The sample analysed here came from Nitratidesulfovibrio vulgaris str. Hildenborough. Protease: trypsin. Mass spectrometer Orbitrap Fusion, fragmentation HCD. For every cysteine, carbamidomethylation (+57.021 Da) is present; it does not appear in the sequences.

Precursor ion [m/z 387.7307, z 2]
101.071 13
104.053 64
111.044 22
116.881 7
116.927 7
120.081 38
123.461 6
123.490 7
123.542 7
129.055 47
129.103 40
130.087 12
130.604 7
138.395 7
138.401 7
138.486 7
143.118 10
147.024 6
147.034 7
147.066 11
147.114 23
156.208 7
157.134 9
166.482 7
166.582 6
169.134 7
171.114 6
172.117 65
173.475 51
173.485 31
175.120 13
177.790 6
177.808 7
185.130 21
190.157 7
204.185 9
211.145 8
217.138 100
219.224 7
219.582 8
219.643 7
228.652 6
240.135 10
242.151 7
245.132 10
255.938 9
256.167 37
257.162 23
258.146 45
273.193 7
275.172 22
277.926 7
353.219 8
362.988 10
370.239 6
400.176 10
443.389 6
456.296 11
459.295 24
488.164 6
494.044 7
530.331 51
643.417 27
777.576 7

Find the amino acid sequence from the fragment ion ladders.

From precursor m/z 387.7307 and charge 2+, the neutral mass comes to 773.447 Da.

The y series goes from the C-terminus, and its starting value is water plus a proton (19.018):
y1 147.114: +128.096 = K
y2 275.172: +128.058 = Q
y4 459.295: +184.123 = a gap that could be A + L/I
y5 530.331: +71.036 = A
y6 643.417: +113.086 = L/I
From the last y ion to the whole peptide (MH+): 131.04 = M

What the steps support is MLA[184.123 Da]QK; they leave the rest open. L is written for L/I.

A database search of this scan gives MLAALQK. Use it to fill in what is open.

The gap of 184.123 is AL, calculated 184.121.
Its calculated mass is 773.447 Da, and the precursor gives 773.447.

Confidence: 99%
Assigned peaks: 101.071 immonium Q, 104.053 immonium M, 129.103 y1-H2O, 130.087 y1-NH3, 147.114 y1, 217.138 a2, 245.132 b2, 256.167 internal LAA, 257.162 y2-H2O, 258.146 y2-NH3, 275.172 y2, 459.295 y4, 530.331 y5, 643.417 y6